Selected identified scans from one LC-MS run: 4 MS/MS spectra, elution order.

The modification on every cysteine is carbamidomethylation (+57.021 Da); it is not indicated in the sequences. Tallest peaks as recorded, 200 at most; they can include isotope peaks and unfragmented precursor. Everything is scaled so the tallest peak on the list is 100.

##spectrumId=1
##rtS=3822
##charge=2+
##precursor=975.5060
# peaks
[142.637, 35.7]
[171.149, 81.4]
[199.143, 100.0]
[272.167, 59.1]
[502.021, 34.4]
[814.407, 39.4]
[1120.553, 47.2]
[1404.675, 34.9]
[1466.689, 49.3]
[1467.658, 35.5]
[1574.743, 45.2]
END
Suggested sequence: VVITATNMLETM[Oxidation]TEKPR
Posterior probability: 85%
Could also be: VVITATNM[Oxidation]LETMTEKPR (5%)
The doubt is over which residue is modified.
Precursor error: +0.6 ppm; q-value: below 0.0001
Fragment assignments, taking the likeliest candidate: 171.149 [a2], 199.143 [b2], 272.167 [y2], 1120.553 [y9], 1404.675 [b13-NH3], 1466.689 [y12]

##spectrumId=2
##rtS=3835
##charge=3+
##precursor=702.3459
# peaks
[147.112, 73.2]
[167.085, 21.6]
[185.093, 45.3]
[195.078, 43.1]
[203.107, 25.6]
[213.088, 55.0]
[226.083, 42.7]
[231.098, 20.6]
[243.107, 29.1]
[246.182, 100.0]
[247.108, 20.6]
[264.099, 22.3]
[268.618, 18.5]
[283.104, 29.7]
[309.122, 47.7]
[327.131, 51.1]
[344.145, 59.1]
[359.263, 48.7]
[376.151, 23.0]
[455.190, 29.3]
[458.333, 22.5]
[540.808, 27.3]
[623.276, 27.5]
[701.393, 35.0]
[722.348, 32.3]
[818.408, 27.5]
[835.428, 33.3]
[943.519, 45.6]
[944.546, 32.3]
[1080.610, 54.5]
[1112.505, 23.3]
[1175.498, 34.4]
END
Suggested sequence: ETNQYM[Oxidation]EIHDQELVIVK
Posterior probability: 90%
Precursor error: +0.6 ppm; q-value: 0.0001
Fragment assignments: 147.112 [y1], 213.088 [b2-H2O], 231.098 [b2], 243.107 [int(NQ)], 246.182 [y2], 327.131 [b3-H2O], 359.263 [y3], 455.190 [b4-H2O], 458.333 [y4], 540.808 [y9++], 1080.610 [y9]

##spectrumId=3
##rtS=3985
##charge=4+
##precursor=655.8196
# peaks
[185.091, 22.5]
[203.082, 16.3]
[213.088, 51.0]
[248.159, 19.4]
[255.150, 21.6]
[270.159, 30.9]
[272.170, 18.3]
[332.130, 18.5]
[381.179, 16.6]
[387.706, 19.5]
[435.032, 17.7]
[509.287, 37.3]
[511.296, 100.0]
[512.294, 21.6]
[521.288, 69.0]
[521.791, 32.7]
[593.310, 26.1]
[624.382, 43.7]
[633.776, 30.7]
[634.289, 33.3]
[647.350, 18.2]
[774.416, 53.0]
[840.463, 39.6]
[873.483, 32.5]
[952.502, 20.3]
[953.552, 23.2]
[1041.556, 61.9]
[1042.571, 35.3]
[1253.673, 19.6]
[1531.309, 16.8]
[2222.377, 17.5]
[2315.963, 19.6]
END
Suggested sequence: MAETTLKENGYEPDPAVHEIFTK
Posterior probability: 90%
Precursor error: -1.3 ppm; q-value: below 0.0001
Fragment assignments: 203.082 [b2], 248.159 [y2], 332.130 [b3], 381.179 [int(PDPA)], 387.706 [y6++], 521.288 [y9++], 521.791 [y9++ 13C], 647.350 [int(PAVHEI)], 774.416 [y6], 873.483 [y7], 1041.556 [y9], 1253.673 [y11]

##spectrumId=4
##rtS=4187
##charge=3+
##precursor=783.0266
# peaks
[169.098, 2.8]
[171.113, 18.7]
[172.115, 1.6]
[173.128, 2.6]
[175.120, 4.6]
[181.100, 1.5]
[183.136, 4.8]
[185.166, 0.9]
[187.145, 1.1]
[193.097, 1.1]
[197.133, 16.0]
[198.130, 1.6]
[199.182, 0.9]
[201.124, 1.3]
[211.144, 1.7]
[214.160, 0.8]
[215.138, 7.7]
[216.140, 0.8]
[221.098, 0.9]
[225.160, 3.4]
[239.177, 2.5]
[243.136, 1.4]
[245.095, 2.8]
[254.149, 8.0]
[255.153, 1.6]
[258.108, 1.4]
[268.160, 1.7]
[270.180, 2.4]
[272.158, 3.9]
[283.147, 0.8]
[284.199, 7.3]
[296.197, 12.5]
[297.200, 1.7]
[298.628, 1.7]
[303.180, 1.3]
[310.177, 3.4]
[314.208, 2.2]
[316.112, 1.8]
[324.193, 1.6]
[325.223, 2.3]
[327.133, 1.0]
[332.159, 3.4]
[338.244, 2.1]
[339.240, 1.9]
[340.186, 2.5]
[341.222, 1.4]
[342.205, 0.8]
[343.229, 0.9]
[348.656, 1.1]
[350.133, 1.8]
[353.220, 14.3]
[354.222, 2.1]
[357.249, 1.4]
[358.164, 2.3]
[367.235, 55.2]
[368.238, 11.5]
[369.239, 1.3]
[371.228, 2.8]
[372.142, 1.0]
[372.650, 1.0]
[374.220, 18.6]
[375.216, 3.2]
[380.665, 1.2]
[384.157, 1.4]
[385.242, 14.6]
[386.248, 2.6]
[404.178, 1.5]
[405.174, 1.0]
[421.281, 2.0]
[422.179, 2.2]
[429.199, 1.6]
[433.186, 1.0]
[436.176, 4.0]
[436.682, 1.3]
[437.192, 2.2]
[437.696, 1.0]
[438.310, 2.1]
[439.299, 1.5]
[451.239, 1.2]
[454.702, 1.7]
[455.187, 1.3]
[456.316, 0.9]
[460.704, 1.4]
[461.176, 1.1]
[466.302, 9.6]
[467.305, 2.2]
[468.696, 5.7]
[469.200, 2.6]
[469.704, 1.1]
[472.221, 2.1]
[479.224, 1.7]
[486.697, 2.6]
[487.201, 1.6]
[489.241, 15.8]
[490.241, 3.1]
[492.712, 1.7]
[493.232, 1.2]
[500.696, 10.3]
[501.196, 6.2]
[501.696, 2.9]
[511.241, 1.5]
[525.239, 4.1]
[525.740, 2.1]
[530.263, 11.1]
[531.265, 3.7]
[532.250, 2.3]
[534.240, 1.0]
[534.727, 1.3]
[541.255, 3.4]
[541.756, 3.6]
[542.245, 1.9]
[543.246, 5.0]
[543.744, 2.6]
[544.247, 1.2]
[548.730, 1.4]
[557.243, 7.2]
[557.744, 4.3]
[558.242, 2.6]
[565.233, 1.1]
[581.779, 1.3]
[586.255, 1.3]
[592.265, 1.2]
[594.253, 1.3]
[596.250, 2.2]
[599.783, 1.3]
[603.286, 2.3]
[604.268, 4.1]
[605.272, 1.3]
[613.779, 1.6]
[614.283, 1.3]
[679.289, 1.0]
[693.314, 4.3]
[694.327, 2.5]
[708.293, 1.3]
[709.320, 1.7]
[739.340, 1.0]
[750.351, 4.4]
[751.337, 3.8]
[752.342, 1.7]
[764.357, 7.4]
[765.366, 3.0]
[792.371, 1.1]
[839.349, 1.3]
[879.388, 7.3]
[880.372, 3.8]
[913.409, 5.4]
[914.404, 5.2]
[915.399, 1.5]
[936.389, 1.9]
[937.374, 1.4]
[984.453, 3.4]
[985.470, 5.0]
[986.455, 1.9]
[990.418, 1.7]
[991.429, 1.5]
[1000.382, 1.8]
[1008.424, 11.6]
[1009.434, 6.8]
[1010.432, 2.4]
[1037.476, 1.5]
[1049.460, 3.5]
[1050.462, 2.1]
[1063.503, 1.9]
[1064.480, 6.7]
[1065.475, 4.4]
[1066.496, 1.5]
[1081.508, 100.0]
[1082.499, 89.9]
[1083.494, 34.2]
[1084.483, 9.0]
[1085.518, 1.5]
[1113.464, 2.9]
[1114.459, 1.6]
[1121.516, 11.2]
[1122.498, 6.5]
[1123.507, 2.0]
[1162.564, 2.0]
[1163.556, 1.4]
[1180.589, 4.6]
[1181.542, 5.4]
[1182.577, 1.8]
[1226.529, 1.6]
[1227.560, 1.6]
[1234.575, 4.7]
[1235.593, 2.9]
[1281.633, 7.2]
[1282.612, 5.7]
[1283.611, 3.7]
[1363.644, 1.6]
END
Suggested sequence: LPM[Oxidation]VDHM[Oxidation]QEIIEDAYYGYK
Posterior probability: 90%
Precursor error: +1.3 ppm; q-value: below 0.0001
Fragment assignments: 211.144 [b2], 310.177 [y2], 492.712 [b8++], 530.263 [y4], 531.265 [y4 13C], 548.730 [b9-NH3++], 557.243 [b9++], 557.744 [b9++ 13C], 558.242 [b9++ 13C2], 613.779 [b10++], 614.283 [b10++ 13C], 693.314 [y5], 709.320 [b6], 764.357 [y6], 765.366 [y6 13C], 792.371 [b13++], 879.388 [y7], 986.455 [y16-H2O++], 990.418 [y8-H2O], 991.429 [y8-H2O 13C], 1008.424 [y8], 1009.434 [y8 13C], 1010.432 [y8 13C2], 1113.464 [b9], 1114.459 [b9 13C], 1121.516 [y9], 1226.529 [b10], 1234.575 [y10], 1363.644 [y11]

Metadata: The study covers Streptococcus pneumoniae TIGR4 and Streptococcus pneumoniae D39. Experimental condition: strain: TIGR4; genotype: wild type; material: cell lysate; extract: size-exclusion fractions 4-5, >10 kDa, SDS-PAGE band. Protein cleavage by trypsin. What were the spectra measured on? Q Exactive HF.